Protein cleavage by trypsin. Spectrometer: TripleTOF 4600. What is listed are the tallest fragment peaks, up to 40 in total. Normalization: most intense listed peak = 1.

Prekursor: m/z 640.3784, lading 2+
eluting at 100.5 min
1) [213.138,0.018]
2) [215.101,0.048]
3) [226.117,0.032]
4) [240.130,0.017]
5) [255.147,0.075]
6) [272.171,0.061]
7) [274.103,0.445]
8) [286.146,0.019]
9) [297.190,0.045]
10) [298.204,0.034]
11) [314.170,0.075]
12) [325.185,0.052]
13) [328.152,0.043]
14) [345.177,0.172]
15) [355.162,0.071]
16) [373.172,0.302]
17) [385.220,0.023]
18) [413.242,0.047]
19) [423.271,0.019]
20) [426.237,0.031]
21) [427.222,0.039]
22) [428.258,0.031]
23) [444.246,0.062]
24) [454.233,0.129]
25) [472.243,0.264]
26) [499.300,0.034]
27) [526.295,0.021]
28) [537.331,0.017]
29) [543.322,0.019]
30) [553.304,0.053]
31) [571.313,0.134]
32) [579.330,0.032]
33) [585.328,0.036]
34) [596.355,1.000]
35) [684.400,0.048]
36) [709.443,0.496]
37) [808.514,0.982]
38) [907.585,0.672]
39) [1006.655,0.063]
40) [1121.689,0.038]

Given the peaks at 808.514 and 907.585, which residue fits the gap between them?
Between the peaks lies a gap of 99.071, matching valine (V), for which the residue mass is 99.068.

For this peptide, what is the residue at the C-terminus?
R (arginine).

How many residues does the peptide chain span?
The peptide is 13 residues long.

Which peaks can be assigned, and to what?
y2-NH3 = 255.147, y2 = 272.171, b3 = 274.103, a4 = 345.177, b4-H2O = 355.162, b4 = 373.172, internal DVVV = 413.242, y4 = 428.258, a5 = 444.246, b5-H2O = 454.233, b5 = 472.243, y5 = 499.300, a6 = 543.322, b6-H2O = 553.304, b6 = 571.313, y6-NH3 = 579.330, y6 = 596.355, b7 = 684.400, y7 = 709.443, y8 = 808.514, y9 = 907.585, y10 = 1006.655, y11 = 1121.689

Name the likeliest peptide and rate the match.
SADVVVIPAGVPR
Est. probability: 99%

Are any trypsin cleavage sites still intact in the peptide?
The peptide contains none.

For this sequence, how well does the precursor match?
Error +9.9 ppm vs. calculated m/z 640.3721.

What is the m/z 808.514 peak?
m/z 808.514 is labelled y8, which refers to the last 8 residues (VIPAGVPR), charge 1+.